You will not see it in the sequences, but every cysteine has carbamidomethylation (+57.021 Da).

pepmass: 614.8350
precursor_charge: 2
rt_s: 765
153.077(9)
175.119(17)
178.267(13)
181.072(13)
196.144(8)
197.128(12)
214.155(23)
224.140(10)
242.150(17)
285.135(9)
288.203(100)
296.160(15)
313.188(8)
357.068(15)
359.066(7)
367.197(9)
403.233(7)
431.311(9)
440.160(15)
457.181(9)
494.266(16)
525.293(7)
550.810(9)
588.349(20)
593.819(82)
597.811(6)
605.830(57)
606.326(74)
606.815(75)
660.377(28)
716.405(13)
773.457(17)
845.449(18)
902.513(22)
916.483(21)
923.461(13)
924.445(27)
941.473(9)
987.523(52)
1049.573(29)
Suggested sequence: QLAAEQGKDIR - 0.99
Mods: none; Monoisotopic mass: 1227.6571 Da; Precursor error: -1.4 ppm; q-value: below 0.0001; Measured neutral mass: 1227.655 Da; Order taken from the database: G7-K8
Fragment annotation:
175.119	y1
214.155	a2
224.140	b2-H2O
242.150	b2
288.203	y2
296.160	b3-NH3
313.188	b3
367.197	b4-NH3
403.233	y3
494.266	y9^2
550.810	y10^2
588.349	y5
605.830	precursor-H2O^2
606.326	precursor-NH3^2
716.405	y6
845.449	y7
916.483	y8
923.461	b9-H2O
924.445	b9-NH3
941.473	b9
987.523	y9

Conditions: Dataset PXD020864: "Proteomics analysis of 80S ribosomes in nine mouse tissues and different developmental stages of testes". The sample was obtained from Mus musculus. 80S monosomes isolated; proteins extracted in urea buffer, trypsin digested, desalted on tC18 Sep-Pak; nanoLC (Easy-nLC 1200, PepMap C18 trap and 25 cm analytical column) coupled to Orbitrap Fusion Lumos. The sample: material: liver; time: adult; extract: 80S ribosome (monosome) proteins. Protease used: trypsin. Which instrument and fragmentation? Orbitrap Fusion Lumos and HCD.